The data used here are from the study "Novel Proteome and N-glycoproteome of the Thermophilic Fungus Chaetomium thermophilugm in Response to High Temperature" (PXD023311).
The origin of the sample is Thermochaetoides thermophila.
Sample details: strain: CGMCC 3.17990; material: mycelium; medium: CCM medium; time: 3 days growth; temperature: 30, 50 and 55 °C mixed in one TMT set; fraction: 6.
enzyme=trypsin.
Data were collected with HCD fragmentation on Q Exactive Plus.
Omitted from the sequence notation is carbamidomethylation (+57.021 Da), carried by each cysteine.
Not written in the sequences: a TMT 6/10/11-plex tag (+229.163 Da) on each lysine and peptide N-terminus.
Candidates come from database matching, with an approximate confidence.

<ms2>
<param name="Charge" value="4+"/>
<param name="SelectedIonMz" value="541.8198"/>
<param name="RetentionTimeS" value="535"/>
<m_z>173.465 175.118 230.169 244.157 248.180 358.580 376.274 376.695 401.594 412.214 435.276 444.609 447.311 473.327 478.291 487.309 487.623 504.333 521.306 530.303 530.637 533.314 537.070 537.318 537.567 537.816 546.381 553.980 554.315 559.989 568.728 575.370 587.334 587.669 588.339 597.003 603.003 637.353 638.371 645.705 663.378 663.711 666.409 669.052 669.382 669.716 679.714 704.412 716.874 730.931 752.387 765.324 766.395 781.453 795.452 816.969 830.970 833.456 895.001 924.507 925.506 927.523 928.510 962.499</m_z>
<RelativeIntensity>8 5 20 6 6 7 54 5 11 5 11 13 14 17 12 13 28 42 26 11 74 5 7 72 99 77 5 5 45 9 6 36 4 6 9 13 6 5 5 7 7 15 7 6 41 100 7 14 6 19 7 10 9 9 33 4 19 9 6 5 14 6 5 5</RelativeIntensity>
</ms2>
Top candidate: KKEEEEEAQK (0.99)
Molecular formula: C83[13C]16H166N18[15N]4O30 | Calculated mass: 2163.2558 Da | Error: -2.7 ppm | Bond coverage: 7 of 9 | Protein: Glycosyltransferase family 32 protein (CTHT_0036390, G0S7C8) | Species: Chaetomium thermophilum | Residues whose order the peaks leave open: K1-E3
Fragment ions:
mz,ion
376.27,y1
504.33,y2
575.37,y3
704.41,y4
833.46,y5
962.50,y6
358.58,b3(3+)
401.59,b4(3+)
666.41,b5(2+)
444.61,b5(3+)
730.93,b6(2+)
487.62,b6(3+)
795.45,b7(2+)
530.64,b7(3+)
830.97,b8(2+)
554.32,b8(3+)
895.00,b9(2+)
597.00,b9(3+)
487.31,y2-NH3
244.16,y2-NH3(2+)
537.32,parent-H2O(4+)
537.57,parent-NH3(4+)
230.17,intact tag
537.82,parent-NH3(4+)+i